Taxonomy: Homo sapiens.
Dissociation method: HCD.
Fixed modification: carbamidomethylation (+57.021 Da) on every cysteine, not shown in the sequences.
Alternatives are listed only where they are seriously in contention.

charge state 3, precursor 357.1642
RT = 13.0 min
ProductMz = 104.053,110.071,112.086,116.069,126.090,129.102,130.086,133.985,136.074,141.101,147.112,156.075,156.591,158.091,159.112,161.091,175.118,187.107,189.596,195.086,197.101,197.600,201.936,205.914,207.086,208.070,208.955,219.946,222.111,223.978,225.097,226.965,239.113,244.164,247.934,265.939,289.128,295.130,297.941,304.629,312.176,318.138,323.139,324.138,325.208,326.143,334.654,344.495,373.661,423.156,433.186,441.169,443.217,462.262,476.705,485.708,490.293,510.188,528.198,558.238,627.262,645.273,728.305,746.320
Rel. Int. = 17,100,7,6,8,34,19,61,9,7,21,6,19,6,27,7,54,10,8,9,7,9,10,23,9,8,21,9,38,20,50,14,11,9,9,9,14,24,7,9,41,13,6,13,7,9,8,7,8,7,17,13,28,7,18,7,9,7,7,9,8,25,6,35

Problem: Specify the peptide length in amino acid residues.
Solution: 9 amino acid residues.

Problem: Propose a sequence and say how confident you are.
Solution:
1) VSHTSDMHR	99%

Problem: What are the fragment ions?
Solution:
104.053  immonium M
110.071  immonium H
112.086  immonium R-NH3
156.591  y_2(2+)
158.091  y_1-NH3
159.112  a_2
175.118  y_1
187.107  b_2
197.101  SH-CO internal
207.086  SH-H2O internal
222.111  y_3(2+)
225.097  SH internal
239.113  HT internal
295.130  y_7(3+)
312.176  y_2
323.139  y_5(2+)
326.143  SHT internal
373.661  y_6(2+)
433.186  y_7-H2O(2+)
441.169  HTSD internal
443.217  y_3
476.705  y_8-H2O(2+)
485.708  y_8(2+)
558.238  y_4
627.262  b_6
645.273  y_5
728.305  y_6-H2O
746.320  y_6